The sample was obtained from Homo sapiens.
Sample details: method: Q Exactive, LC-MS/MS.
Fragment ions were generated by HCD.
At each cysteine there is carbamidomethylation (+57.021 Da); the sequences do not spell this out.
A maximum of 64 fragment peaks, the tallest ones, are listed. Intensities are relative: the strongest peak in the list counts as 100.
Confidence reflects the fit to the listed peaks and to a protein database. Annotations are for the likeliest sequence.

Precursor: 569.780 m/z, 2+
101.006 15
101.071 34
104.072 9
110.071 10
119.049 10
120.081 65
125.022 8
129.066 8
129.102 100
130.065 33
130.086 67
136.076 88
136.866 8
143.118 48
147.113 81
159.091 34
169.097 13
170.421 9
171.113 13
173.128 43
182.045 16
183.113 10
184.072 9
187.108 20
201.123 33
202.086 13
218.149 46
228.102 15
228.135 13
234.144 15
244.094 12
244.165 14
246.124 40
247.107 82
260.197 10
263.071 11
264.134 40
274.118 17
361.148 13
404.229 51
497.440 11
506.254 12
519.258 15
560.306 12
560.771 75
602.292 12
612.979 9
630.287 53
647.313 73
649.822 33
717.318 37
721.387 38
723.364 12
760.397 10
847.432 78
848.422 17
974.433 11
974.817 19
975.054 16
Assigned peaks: 147.113 = y1, 218.149 = y2, 404.229 = y3, 519.258 = y4, 647.313 = y5, 760.397 = y6, 847.432 = y7, 129.102 = y1-18, 130.086 = y1-17, 201.123 = y2-17, 630.287 = y5-17, 274.118 = b2-18, 361.148 = b3-18, 602.292 = b5-18, 717.318 = b6-18, 974.433 = b8-18, 101.071 = a1, 264.134 = a2, 560.771 = precursor-18^2+, 244.094 = internal QD, 136.076 = imm Y, 159.091 = imm W
Call: QYSIQDWAK
Posterior probability: 99%
Chemical formula: C52H75N13O16
Explained intensity: 57%
Cleavages seen: 7 of 8
Organism: Homo sapiens
Measured neutral mass: 1137.545 Da
Order not shown by the fragments: Q1-Y2